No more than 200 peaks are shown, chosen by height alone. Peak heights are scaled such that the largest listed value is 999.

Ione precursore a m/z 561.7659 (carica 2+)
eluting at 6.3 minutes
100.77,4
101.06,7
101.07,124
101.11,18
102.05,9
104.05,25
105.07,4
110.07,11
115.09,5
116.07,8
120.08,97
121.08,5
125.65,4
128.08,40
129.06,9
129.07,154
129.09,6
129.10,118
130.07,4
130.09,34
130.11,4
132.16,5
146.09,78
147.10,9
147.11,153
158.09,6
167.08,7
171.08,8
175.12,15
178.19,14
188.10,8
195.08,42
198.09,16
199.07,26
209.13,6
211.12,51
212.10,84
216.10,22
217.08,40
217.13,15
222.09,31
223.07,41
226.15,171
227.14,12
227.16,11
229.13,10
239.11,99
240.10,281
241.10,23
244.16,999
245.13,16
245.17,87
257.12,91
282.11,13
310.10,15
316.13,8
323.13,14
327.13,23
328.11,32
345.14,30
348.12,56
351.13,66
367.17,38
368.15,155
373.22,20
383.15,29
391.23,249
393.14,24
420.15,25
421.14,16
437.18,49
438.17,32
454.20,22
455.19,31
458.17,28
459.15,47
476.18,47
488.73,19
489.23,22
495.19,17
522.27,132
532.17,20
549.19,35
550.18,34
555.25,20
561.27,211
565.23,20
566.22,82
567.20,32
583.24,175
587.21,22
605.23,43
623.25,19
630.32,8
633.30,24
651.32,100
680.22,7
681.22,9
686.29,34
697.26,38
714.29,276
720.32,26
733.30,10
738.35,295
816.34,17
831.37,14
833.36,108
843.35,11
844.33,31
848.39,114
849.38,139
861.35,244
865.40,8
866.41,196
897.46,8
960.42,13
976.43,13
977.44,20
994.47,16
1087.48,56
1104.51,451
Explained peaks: 101.07 (a1); 101.11 (immonium K); 102.05 (immonium E); 104.05 (immonium M); 120.08 (immonium F); 121.08 (immonium F isotope); 129.10 (y1-H2O); 130.09 (y1-NH3); 130.11 (y1-H2O isotope); 147.11 (y1); 188.10 (int(QS-CO)); 198.09 (int(QS-H2O)); 199.07 (int(SE-H2O)); 216.10 (int(QS)); 217.08 (int(SE)); 217.13 (int(FP-CO)); 226.15 (y2-H2O); 227.14 (y2-NH3); 227.16 (y2-H2O isotope); 229.13 (a2); 239.11 (b2-H2O); 240.10 (b2-NH3); 241.10 (b2-NH3 isotope); 244.16 (y2); 245.13 (int(FP)); 245.17 (y2 isotope); 257.12 (b2); 327.13 (int(QSE-H2O)); 345.14 (int(QSE)); 348.12 (int(SEM)); 367.17 (b3-H2O); 368.15 (b3-NH3); 373.22 (y3-H2O); 391.23 (y3); 454.20 (b4-H2O); 455.19 (b4-NH3); 476.18 (int(QSEM)); 488.73 (y8-H2O++); 489.23 (y8-H2O++ isotope); 495.19 (int(SEMF)); 522.27 (y4); 583.24 (b5-H2O); 633.30 (y5-H2O); 651.32 (y5); 714.29 (b6-H2O); 738.35 (y6); 848.39 (y7-H2O); 849.38 (y7-NH3); 861.35 (b7-H2O); 866.41 (y7); 977.44 (y8-NH3); 994.47 (y8)
Putative IDs:
#1 QQQSEMFPK 99%
Modified residues: none; Molecular formula: C48H75N13O16S; Calculated monoisotopic mass: 1121.5175 Da; Explained intensity: 67%; Bond coverage: 8 of 8

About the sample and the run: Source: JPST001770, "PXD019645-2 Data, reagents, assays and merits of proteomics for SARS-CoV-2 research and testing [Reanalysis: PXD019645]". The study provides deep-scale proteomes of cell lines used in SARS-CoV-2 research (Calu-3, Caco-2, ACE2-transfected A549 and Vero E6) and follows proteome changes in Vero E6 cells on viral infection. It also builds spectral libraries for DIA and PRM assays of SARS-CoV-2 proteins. Enzymatic digestion was performed using trypsin. Acquisition instrument: Orbitrap Fusion Lumos.